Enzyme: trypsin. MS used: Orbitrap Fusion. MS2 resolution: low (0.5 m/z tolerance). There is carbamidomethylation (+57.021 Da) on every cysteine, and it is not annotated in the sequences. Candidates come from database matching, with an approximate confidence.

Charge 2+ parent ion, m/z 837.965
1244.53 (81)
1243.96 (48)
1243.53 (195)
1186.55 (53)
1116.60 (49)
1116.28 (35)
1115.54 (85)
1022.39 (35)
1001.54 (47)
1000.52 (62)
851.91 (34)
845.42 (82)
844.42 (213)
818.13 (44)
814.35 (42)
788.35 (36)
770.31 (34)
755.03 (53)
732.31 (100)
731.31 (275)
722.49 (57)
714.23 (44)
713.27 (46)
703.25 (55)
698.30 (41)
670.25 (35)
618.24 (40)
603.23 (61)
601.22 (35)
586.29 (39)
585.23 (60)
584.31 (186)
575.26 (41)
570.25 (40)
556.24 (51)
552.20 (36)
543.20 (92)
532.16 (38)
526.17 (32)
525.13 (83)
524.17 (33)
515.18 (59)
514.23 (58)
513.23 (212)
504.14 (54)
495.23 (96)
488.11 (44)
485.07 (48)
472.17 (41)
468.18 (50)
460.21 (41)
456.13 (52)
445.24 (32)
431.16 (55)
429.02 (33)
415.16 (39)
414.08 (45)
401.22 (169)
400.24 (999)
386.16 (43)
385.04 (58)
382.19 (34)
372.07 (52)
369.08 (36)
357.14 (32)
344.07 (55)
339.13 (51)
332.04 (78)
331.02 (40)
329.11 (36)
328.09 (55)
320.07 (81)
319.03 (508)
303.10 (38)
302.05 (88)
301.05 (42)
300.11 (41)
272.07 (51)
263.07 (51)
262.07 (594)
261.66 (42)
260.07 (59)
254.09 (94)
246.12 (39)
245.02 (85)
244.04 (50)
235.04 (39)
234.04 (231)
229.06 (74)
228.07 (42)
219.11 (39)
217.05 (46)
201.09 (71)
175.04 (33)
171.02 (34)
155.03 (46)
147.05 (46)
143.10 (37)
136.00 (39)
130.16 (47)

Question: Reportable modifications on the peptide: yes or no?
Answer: No modifications to list.

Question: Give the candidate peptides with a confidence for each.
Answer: NFGIGADGVIFALPGVK (99%)

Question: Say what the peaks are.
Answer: 147.05 y1, 228.07 y2-H2O, 229.06 y2-NH3, 234.04 a2, 244.04 b2-H2O, 245.02 b2-NH3, 246.12 y2, 262.07 b2, 301.05 b3-H2O, 302.05 b3-NH3, 303.10 y3, 319.03 b3, 382.19 y4-H2O, 400.24 y4, 401.22 y4 13C, 414.08 b4-H2O, 495.23 y5-H2O, 513.23 y5, 514.23 y5 13C, 532.16 a6, 543.20 b6-NH3, 584.31 y6, 585.23 y6 13C, 731.31 y7, 814.35 b9-NH3, 844.42 y8, 845.42 y8 13C, 1000.52 y10, 1001.54 y10 13C, 1115.54 y11, 1186.55 y12, 1243.53 y13

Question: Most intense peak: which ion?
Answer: m/z: 400.24 | Ion: y4 | Description: the last 4 residues (PGVK), charge 1+

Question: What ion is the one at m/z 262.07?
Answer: You are looking at b2 at m/z 262.07, which corresponds to the first 2 residues (NF), charge 1+.

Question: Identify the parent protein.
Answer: Diaminopimelate epimerase (dapF, Q116P1), residues 40 to 56.

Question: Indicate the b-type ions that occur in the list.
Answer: b2 and b3.